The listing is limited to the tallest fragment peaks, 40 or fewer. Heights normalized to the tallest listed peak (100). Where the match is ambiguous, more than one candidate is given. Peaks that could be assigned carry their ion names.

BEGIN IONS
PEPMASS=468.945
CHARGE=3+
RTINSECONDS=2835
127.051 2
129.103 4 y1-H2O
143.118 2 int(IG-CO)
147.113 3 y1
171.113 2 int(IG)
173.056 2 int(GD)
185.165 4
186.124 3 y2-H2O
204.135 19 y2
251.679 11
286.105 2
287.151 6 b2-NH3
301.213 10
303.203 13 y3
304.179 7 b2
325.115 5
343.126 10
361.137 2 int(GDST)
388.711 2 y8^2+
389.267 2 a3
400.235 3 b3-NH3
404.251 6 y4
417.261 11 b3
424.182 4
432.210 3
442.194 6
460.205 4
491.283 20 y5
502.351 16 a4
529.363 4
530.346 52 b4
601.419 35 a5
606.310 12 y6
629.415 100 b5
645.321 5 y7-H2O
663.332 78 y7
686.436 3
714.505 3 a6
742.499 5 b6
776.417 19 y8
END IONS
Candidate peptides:
* FRLIVIGDSTVGK | secure
Mods: none
Chemical formula: C64H109N17O18
Monoisotopic mass: 1403.8136 Da
Explained intensity: 86%
Measured neutral mass: 1403.813 Da

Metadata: Species: Homo sapiens. Acquired with HCD fragmentation.